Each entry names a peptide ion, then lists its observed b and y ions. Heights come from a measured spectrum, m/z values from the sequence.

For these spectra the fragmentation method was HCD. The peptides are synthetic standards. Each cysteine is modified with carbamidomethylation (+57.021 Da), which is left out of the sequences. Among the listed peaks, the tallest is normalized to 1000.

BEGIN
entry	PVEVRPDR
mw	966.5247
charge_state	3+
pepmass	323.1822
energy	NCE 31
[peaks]
m/z = 435.743 rel_int = 1000 label = y(7)++
m/z = 387.199 rel_int = 260 label = y(3)
m/z = 386.209 rel_int = 380 label = y(6)++
m/z = 326.171 rel_int = 20 label = b(3)
m/z = 321.688 rel_int = 620 label = y(5)++
m/z = 290.146 rel_int = 20 label = y(2)
m/z = 272.154 rel_int = 20 label = y(4)++
m/z = 197.128 rel_int = 30 label = b(2)
m/z = 194.103 rel_int = 10 label = y(3)++
m/z = 175.119 rel_int = 350 label = y(1)
END

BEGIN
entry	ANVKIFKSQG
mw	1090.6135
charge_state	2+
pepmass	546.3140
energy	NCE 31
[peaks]
m/z = 906.541 rel_int = 100 label = y(8)
m/z = 888.530 rel_int = 50 label = b(8)
m/z = 807.472 rel_int = 440 label = y(7)
m/z = 801.498 rel_int = 60 label = b(7)
m/z = 679.377 rel_int = 460 label = y(6)
m/z = 673.403 rel_int = 160 label = b(6)
m/z = 566.293 rel_int = 400 label = y(5)
m/z = 526.335 rel_int = 280 label = b(5)
m/z = 510.795 rel_int = 150 label = y(9)++
m/z = 508.798 rel_int = 100 label = b(9)++
m/z = 453.774 rel_int = 170 label = y(8)++
m/z = 444.769 rel_int = 40 label = b(8)++
m/z = 419.225 rel_int = 190 label = y(4)
m/z = 413.251 rel_int = 90 label = b(4)
m/z = 404.240 rel_int = 150 label = y(7)++
m/z = 291.130 rel_int = 150 label = y(3)
m/z = 285.156 rel_int = 290 label = b(3)
m/z = 204.098 rel_int = 100 label = y(2)
m/z = 186.087 rel_int = 1000 label = b(2)
END

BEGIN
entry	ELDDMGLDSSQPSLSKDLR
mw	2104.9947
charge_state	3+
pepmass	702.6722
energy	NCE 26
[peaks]
m/z = 1043.584 rel_int = 10 label = y(9)
m/z = 988.983 rel_int = 10 label = y(18)++
m/z = 932.441 rel_int = 410 label = y(17)++
m/z = 915.526 rel_int = 240 label = y(8)
m/z = 874.928 rel_int = 150 label = y(16)++
m/z = 817.414 rel_int = 240 label = y(15)++
m/z = 751.894 rel_int = 1000 label = y(14)++
m/z = 723.383 rel_int = 200 label = y(13)++
m/z = 666.841 rel_int = 410 label = y(12)++
m/z = 661.250 rel_int = 10 label = b(6)
m/z = 618.357 rel_int = 30 label = y(5)
m/z = 609.328 rel_int = 140 label = y(11)++
m/z = 604.228 rel_int = 30 label = b(5)
m/z = 565.812 rel_int = 40 label = y(10)++
m/z = 473.188 rel_int = 30 label = b(4)
m/z = 458.267 rel_int = 110 label = y(8)++
m/z = 288.203 rel_int = 190 label = y(2)
m/z = 243.134 rel_int = 60 label = b(2)
m/z = 175.119 rel_int = 20 label = y(1)
END

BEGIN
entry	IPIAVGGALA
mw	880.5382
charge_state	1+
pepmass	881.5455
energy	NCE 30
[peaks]
m/z = 792.498 rel_int = 250 label = b(9)
m/z = 768.461 rel_int = 160 label = y(9)
m/z = 679.414 rel_int = 890 label = b(8)
m/z = 608.377 rel_int = 180 label = b(7)
m/z = 558.325 rel_int = 120 label = y(7)
m/z = 551.355 rel_int = 140 label = b(6)
m/z = 494.334 rel_int = 500 label = b(5)
m/z = 487.287 rel_int = 110 label = y(6)
m/z = 395.265 rel_int = 1000 label = b(4)
m/z = 324.228 rel_int = 240 label = b(3)
m/z = 211.144 rel_int = 560 label = b(2)
m/z = 203.139 rel_int = 50 label = y(2)
END

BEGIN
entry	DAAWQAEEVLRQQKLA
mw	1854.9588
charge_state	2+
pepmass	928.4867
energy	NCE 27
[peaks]
m/z = 1525.739 rel_int = 50 label = b(13)
m/z = 1412.786 rel_int = 100 label = y(12)
m/z = 1397.681 rel_int = 50 label = b(12)
m/z = 1284.727 rel_int = 210 label = y(11)
m/z = 1269.622 rel_int = 70 label = b(11)
m/z = 1213.690 rel_int = 150 label = y(10)
m/z = 1113.521 rel_int = 40 label = b(10)
m/z = 1084.647 rel_int = 140 label = y(9)
m/z = 1000.437 rel_int = 90 label = b(9)
m/z = 955.605 rel_int = 100 label = y(8)
m/z = 901.369 rel_int = 80 label = b(8)
m/z = 883.963 rel_int = 1000 label = b(15)++
m/z = 870.973 rel_int = 180 label = y(15)++
m/z = 856.536 rel_int = 130 label = y(7)
m/z = 835.455 rel_int = 180 label = y(14)++
m/z = 827.421 rel_int = 100 label = b(14)++
m/z = 799.936 rel_int = 250 label = y(13)++
m/z = 772.326 rel_int = 40 label = b(7)
m/z = 763.373 rel_int = 60 label = b(13)++
m/z = 743.452 rel_int = 190 label = y(6)
m/z = 706.896 rel_int = 110 label = y(12)++
m/z = 699.344 rel_int = 30 label = b(12)++
m/z = 643.283 rel_int = 120 label = b(6)
m/z = 642.867 rel_int = 30 label = y(11)++
m/z = 587.351 rel_int = 30 label = y(5)
m/z = 572.246 rel_int = 110 label = b(5)
m/z = 459.293 rel_int = 40 label = y(4)
m/z = 444.188 rel_int = 180 label = b(4)
m/z = 331.234 rel_int = 150 label = y(3)
m/z = 258.108 rel_int = 140 label = b(3)
m/z = 203.139 rel_int = 20 label = y(2)
m/z = 187.071 rel_int = 80 label = b(2)
END

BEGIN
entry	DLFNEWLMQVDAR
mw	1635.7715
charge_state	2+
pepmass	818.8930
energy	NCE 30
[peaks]
m/z = 1408.668 rel_int = 80 label = y(11)
m/z = 1391.630 rel_int = 40 label = b(11)
m/z = 1261.599 rel_int = 400 label = y(10)
m/z = 1147.556 rel_int = 330 label = y(9)
m/z = 1018.514 rel_int = 980 label = y(8)
m/z = 918.436 rel_int = 70 label = b(7)
m/z = 832.435 rel_int = 950 label = y(7)
m/z = 805.352 rel_int = 70 label = b(6)
m/z = 719.350 rel_int = 1000 label = y(6)
m/z = 631.303 rel_int = 10 label = y(10)++
m/z = 619.272 rel_int = 230 label = b(5)
m/z = 588.310 rel_int = 390 label = y(5)
m/z = 490.230 rel_int = 80 label = b(4)
m/z = 460.251 rel_int = 180 label = y(4)
m/z = 376.187 rel_int = 130 label = b(3)
m/z = 361.183 rel_int = 220 label = y(3)
m/z = 246.156 rel_int = 640 label = y(2)
m/z = 229.118 rel_int = 330 label = b(2)
m/z = 175.119 rel_int = 100 label = y(1)
END

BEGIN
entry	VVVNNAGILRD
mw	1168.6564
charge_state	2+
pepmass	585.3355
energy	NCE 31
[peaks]
m/z = 1070.595 rel_int = 60 label = y(10)
m/z = 971.527 rel_int = 1000 label = y(9)
m/z = 872.458 rel_int = 760 label = y(8)
m/z = 758.416 rel_int = 350 label = y(7)
m/z = 644.373 rel_int = 320 label = y(6)
m/z = 597.336 rel_int = 30 label = b(6)
m/z = 573.336 rel_int = 580 label = y(5)
m/z = 535.801 rel_int = 20 label = y(10)++
m/z = 526.298 rel_int = 30 label = b(5)
m/z = 516.314 rel_int = 60 label = y(4)
m/z = 486.267 rel_int = 90 label = y(9)++
m/z = 436.733 rel_int = 30 label = y(8)++
m/z = 412.255 rel_int = 30 label = b(4)
m/z = 403.230 rel_int = 190 label = y(3)
m/z = 298.213 rel_int = 110 label = b(3)
m/z = 290.146 rel_int = 120 label = y(2)
m/z = 199.144 rel_int = 990 label = b(2)
END

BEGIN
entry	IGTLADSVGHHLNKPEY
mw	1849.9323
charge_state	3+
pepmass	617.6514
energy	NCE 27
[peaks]
m/z = 1094.538 rel_int = 40 label = y(9)
m/z = 1088.548 rel_int = 20 label = b(11)
m/z = 1037.516 rel_int = 10 label = y(8)
m/z = 900.457 rel_int = 50 label = y(7)
m/z = 869.431 rel_int = 700 label = y(16)++
m/z = 840.921 rel_int = 280 label = y(15)++
m/z = 790.397 rel_int = 360 label = y(14)++
m/z = 763.398 rel_int = 80 label = y(6)
m/z = 733.855 rel_int = 1000 label = y(13)++
m/z = 722.389 rel_int = 20 label = b(14)++
m/z = 698.336 rel_int = 390 label = y(12)++
m/z = 650.314 rel_int = 60 label = y(5)
m/z = 640.823 rel_int = 200 label = y(11)++
m/z = 601.320 rel_int = 10 label = b(12)++
m/z = 597.307 rel_int = 70 label = y(10)++
m/z = 571.309 rel_int = 10 label = b(6)
m/z = 547.773 rel_int = 80 label = y(9)++
m/z = 536.271 rel_int = 70 label = y(4)
m/z = 519.262 rel_int = 30 label = y(8)++
m/z = 456.282 rel_int = 10 label = b(5)
m/z = 450.732 rel_int = 60 label = y(7)++
m/z = 408.177 rel_int = 330 label = y(3)
m/z = 385.245 rel_int = 30 label = b(4)
m/z = 272.160 rel_int = 230 label = b(3)
m/z = 182.081 rel_int = 150 label = y(1)
m/z = 171.113 rel_int = 200 label = b(2)
END